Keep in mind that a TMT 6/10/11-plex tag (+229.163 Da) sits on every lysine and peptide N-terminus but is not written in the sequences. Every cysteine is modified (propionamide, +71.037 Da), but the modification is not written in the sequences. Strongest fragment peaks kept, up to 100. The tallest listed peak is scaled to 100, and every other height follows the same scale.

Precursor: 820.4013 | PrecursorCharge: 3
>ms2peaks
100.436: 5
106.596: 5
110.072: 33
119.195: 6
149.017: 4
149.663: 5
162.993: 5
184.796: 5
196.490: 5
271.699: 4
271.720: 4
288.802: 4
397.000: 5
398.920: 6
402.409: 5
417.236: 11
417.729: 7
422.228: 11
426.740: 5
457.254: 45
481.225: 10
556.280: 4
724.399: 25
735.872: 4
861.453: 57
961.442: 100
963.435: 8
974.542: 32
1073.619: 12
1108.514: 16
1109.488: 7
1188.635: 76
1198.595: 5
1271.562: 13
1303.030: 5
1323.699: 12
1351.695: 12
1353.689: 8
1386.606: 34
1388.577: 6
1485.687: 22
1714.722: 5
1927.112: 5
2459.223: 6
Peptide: IMYSHLVDYFPEYDGPQR
Confidence: very likely, 90%
Modifications: only the fixed ones; Formula: C111[13C]4H164N25[15N]O32S; Calculated mass: 2458.1830 Da; Error: -0.4 ppm; Matched intensity: 77%; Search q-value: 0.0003; Protein match: Guanine nucleotide-binding protein G(q) subunit alpha (Gnaq, P21279); Location: 283-300; Protein's organism: Mus musculus; Order not shown by the fragments: I1-S4, P11-D14, G15-R18
Annotated peaks: 110.072 imm H, 422.228 b5-H2O^2, 457.254 y4, 481.225 y8^2, 724.399 b4, 861.453 b5, 961.442 y8, 974.542 b6, 1073.619 b7, 1108.514 y9, 1188.635 b8, 1271.562 y10, 1323.699 a9, 1351.695 b9, 1386.606 y11, 1485.687 y12

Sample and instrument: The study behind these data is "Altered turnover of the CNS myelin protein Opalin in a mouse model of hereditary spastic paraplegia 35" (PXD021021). The material is from Mus musculus. Sample conditions: material: brain myelin; mixed conditions: wild type and FA2H knockout at 6, 13 and 17 months. Proteins were digested with trypsin. Spectra from LTQ Orbitrap Velos. The peak lists were processed by MaxQuant, which moves fragments of known charge to their 1+ m/z.